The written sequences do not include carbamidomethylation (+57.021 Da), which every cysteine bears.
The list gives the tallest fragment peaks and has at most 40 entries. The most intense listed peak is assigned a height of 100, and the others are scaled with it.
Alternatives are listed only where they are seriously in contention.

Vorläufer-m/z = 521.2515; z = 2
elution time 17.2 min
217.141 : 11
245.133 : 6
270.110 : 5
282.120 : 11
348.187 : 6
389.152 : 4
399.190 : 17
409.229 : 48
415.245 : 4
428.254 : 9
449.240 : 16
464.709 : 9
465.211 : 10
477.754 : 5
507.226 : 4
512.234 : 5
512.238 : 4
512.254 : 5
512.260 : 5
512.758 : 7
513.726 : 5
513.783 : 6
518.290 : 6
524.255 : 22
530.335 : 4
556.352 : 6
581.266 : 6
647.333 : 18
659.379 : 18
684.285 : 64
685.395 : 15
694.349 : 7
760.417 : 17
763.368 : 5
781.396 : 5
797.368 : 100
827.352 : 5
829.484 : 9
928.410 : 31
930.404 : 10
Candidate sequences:
1. IMLCDPHR, 99%
Formula: C43H72N14O12S2 | Calculated mass: 1040.4896 Da | Precursor error: -1.1 ppm | Cleavages seen: 5 of 7 | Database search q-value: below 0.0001 | Measured neutral mass: 1040.488 Da | Stretches of unproven order: P6-R8
Assigned peaks:
217.141 : 11 unassigned
245.133 : 6 b2
270.110 : 5 unassigned
282.120 : 11 unassigned
348.187 : 6 unassigned
389.152 : 4 unassigned
399.190 : 17 y6++
409.229 : 48 y3
415.245 : 4 unassigned
428.254 : 9 unassigned
449.240 : 16 unassigned
464.709 : 9 y7++
465.211 : 10 y7++ 13C
477.754 : 5 unassigned
507.226 : 4 y4-NH3
512.234 : 5 unassigned
512.238 : 4 unassigned
512.254 : 5 unassigned
512.260 : 5 unassigned
512.758 : 7 unassigned
513.726 : 5 unassigned
513.783 : 6 unassigned
518.290 : 6 unassigned
524.255 : 22 y4
530.335 : 4 unassigned
556.352 : 6 unassigned
581.266 : 6 unassigned
647.333 : 18 unassigned
659.379 : 18 unassigned
684.285 : 64 y5
685.395 : 15 unassigned
694.349 : 7 unassigned
760.417 : 17 unassigned
763.368 : 5 unassigned
781.396 : 5 unassigned
797.368 : 100 y6
827.352 : 5 unassigned
829.484 : 9 unassigned
928.410 : 31 y7
930.404 : 10 unassigned

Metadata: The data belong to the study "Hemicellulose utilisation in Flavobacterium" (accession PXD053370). The sample material stems from Flavobacterium sp. F52. Conditions of this sample: material: whole cells; medium: minimal A medium with glucose. Enzymatic digestion was performed using trypsin. Acquired on Orbitrap Fusion.